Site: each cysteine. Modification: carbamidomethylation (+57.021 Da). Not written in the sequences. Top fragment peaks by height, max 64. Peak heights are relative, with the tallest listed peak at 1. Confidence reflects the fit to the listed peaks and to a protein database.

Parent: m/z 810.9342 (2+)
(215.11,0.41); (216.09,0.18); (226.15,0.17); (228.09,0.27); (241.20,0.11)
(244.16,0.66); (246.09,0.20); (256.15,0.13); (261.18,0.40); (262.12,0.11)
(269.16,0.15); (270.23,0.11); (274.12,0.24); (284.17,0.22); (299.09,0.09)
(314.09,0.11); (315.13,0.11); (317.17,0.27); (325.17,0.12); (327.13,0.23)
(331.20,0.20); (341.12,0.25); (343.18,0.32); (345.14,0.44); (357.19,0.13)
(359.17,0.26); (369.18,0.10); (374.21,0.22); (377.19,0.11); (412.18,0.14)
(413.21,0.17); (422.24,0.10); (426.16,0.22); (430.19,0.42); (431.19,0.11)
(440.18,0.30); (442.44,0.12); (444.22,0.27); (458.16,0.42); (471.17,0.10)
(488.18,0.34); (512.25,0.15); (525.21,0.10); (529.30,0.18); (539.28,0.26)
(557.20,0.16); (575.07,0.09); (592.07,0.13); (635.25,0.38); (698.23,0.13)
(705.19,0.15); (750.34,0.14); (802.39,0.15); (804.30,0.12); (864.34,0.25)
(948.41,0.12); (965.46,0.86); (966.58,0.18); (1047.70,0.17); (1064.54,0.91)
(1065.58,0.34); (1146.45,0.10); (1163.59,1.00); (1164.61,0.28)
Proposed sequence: LTSGVVVTNDFNLNK
Probability: 99%
Modifications: none
Calculated monoisotopic mass: 1619.8519 Da
Precursor error: +1.2 ppm
Intensity explained: 55%
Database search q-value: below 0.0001
Observed mass: 1619.854 Da
Fragment matches: y2 261.18, y3 374.21, y4 488.18, y5 635.25, y6 750.34, y7 864.34, y8 965.46, y9 1064.54, y10 1163.59, b2 215.11, b4 359.17, b5 458.16, b6 557.20, y3-NH3 357.19, y8-NH3 948.41, b3-H2O 284.17, b4-H2O 341.12, b5-H2O 440.18, b6-H2O 539.28, a3 274.12, a4 331.20, a6 529.30, y8 iso1 966.58, y9 iso1 1065.58, y10 iso1 1164.61

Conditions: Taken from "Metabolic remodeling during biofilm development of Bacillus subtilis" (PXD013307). Organism of origin: Bacillus subtilis subsp. subtilis NCIB 3610 = ATCC 6051 = DSM 10. The sample: strain: NCIB 3610; material: pellicle biofilm cells; time: 32 h. Protease: trypsin. Fragmentation method: HCD. Low-resolution MS/MS; allow 0.5 m/z on fragment masses.